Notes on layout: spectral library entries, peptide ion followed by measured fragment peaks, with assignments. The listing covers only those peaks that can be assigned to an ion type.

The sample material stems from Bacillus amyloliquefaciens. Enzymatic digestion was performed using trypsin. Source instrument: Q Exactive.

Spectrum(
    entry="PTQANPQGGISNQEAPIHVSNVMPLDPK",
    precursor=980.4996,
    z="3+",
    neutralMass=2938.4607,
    mz_array=[101.071, 110.072, 129.103, 147.113, 171.113, 181.097, 199.107, 200.103, 226.119, 226.155, 230.114, 244.165, 283.139, 301.150, 309.155, 314.145, 326.171, 327.167, 359.191, 398.203, 432.190, 453.244, 457.211, 484.249, 495.219, 512.246, 569.328, 609.297, 700.363, 737.356, 964.472, 1000.508, 1099.593, 1102.050, 1214.630, 1236.624, 1446.773],
    intensity_array=[9, 7, 11, 12, 7, 4, 5, 4, 7, 11, 6, 100, 5, 5, 16, 5, 13, 20, 6, 18, 4, 5, 5, 4, 19, 27, 24, 5, 6, 6, 4, 12, 6, 5, 17, 5, 10],
    annotation=["Q immonium", "H immonium", "y1-H2O", "y1", "a2", "b2-H2O", "b2", "internal-QA", "internal-PQ", "y2-H2O", "internal-TQ", "y2", "internal-ANP", "internal-TQA", "b3-H2O", "internal-QAN", "internal-PLD", "b3", "y3", "b4", "internal-SNVM", "internal-PQGGI", "internal-MPLD", "a5", "b5-NH3", "b5", "y5", "b6", "y6", "b7", "b10", "y9", "y10", "y21++", "y23++", "y11", "y13"]
)
How sure: 0.90